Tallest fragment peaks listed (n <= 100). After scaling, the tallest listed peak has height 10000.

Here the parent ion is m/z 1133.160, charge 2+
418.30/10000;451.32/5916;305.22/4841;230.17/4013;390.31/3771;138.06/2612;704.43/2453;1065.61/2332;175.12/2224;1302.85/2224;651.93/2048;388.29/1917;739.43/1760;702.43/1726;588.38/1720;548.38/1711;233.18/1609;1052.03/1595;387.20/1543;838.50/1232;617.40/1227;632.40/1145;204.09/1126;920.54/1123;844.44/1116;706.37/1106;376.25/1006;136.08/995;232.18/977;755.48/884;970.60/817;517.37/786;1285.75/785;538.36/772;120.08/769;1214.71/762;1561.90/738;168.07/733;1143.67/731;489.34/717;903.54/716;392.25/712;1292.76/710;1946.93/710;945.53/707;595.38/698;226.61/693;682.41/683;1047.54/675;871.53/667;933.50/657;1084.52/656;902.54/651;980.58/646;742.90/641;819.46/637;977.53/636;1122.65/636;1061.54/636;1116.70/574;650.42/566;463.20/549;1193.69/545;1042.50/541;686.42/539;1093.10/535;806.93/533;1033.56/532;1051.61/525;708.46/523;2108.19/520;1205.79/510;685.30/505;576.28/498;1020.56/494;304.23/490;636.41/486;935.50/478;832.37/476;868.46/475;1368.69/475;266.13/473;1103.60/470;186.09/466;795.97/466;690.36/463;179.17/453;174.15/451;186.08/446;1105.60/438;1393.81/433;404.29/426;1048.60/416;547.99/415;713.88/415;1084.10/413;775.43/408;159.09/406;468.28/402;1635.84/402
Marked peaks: y1 +K(+304.21) = 451.32 | y2 +S = 538.36 | y3 +G = 595.38 | y4 +S = 682.41 | y5 +G = 739.43 | y6 +V = 838.50 | y8 +AA = 980.58 | y9 +A = 1051.61 | y10 +A = 1122.65 | y11 +A = 1193.69 | y12 +V = 1292.76 | y13 +T = 1393.81 | y15 +PA = 1561.90 | b1 +(+304.21)-L = 418.30 | b2 +A = 489.34 | b4 +GA = 617.40 | b5 +S = 704.43 | b10 = 1143.67 | b11 +A = 1214.71 | b12 +A = 1285.75 | b5-H2O = 686.42 | a1 = 390.31 | tag ion = 305.22
Rank 1: (+304.21)-LAGASPATVAAAAAVGSGSK(+304.21)
How sure: confident
Formula: C86[13C]14H171N23[15N]4O31 | Share of listed intensity explained: 38% | Bonds covered: 16 of 19 | Protein: Protein flightless-1 homolog (Flii, Q9JJ28) | Residues: 402-421 | Organism: Mus musculus | Observed mass: 2264.305 Da

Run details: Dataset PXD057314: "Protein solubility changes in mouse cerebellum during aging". The sample under study is from Mus musculus. Recorded for this sample: run type: fraction series; material: cerebellum; fraction: 20. The digest was prepared with trypsin. Setup: Orbitrap Exploris 480, HCD.